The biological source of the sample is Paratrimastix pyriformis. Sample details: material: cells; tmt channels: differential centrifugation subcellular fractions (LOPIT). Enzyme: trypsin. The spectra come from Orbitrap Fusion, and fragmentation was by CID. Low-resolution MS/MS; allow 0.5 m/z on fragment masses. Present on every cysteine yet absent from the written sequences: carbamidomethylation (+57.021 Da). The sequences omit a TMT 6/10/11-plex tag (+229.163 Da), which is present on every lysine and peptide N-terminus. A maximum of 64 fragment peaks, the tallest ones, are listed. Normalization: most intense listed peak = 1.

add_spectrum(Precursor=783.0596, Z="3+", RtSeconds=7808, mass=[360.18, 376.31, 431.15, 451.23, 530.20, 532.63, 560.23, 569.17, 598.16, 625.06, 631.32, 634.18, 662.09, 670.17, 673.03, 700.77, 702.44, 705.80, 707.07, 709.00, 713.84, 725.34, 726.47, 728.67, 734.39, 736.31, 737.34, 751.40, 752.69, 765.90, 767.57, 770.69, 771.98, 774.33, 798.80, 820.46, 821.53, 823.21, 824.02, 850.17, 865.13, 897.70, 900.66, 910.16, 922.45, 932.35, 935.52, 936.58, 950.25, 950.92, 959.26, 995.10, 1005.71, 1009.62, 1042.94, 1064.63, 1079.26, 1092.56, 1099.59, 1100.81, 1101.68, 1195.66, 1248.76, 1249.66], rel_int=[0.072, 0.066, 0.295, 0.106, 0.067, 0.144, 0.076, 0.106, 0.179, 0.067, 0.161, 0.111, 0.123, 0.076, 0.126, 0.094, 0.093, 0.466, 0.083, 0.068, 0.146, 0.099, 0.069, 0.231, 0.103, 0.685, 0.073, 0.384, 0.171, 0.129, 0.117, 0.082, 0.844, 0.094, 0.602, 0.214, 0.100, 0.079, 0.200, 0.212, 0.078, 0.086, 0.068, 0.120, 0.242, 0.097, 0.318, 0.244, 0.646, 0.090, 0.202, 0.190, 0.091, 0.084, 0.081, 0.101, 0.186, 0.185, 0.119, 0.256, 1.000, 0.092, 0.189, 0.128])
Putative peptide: SNEIFDPTDPAQTATVANVQ
Reliability: very likely
Chemical formula: C98[13C]4H160N25[15N]O37; Calculated mass: 2346.1542 Da; Precursor error: +1.2 ppm; Matched intensity: 26%; Backbone bonds with an ion: 10 of 19; Protein match: Pyruvate:ferredoxin oxidoreductase (PAPYR_12211, A0ABQ8U3W5); Residues whose order the peaks leave open: S1-E3, I4-F5, P7-D9, P10-A11, Q12-T13, N18-Q20
Annotation:
360.18 → y3
431.15 → y4 or b2
530.20 → y5
560.23 → b3
631.32 → y6
702.44 → y7
709.00 → b11^2+
820.46 → b5
821.53 → b5 isotope
823.21 → b13^2+
900.66 → b15-18^2+
935.52 → b6
936.58 → b6 isotope
950.25 → b16-18^2+
959.26 → b16^2+
1099.59 → y11
1248.76 → b9
1249.66 → b9 isotope